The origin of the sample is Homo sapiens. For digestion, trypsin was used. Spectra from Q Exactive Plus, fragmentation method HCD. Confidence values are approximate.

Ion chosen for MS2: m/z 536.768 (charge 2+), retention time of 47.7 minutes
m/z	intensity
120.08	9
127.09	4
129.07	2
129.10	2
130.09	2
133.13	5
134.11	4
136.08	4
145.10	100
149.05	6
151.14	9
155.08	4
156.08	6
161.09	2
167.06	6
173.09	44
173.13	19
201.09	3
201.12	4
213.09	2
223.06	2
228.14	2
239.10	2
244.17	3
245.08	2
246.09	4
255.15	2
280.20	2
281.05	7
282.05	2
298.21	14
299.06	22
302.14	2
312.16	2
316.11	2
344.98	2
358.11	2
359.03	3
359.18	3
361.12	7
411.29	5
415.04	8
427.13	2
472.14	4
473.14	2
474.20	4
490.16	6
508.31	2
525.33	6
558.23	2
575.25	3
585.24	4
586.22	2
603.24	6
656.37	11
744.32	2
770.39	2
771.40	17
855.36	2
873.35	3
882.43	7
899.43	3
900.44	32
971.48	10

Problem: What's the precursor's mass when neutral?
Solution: 1071.521 Da, the result of (m/z minus 1.00728) times 2.

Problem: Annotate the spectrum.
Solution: 120.08 is imm. F; 133.13 is y1-H2O; 134.11 is y1-NH3; 145.10 is a2; 151.14 is y1; 155.08 is b2-H2O; 173.09 is b2; 201.09 is int AE; 228.14 is int NL; 245.08 is int ED; 246.09 is int MN; 280.20 is y2-H2O; 298.21 is y2; 302.14 is b3; 316.11 is int AED; 359.18 is int MNL; 361.12 is int DMN; 411.29 is y3; 474.20 is int DMNL; 490.16 is int EDMN; 508.31 is y4-NH3; 525.33 is y4; 656.37 is y5; 771.40 is y6; 882.43 is y7-H2O; 900.44 is y7; 971.48 is y8

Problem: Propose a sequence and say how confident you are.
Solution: TAEDMNLFK(+4) 99%

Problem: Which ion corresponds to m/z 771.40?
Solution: The peak at m/z 771.40 comes from y6, that is, the last 6 residues (DMNLFK), charge 1+.

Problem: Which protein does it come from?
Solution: Acyl-CoA 6-desaturase (FADS2, O95864), residues 119 to 127.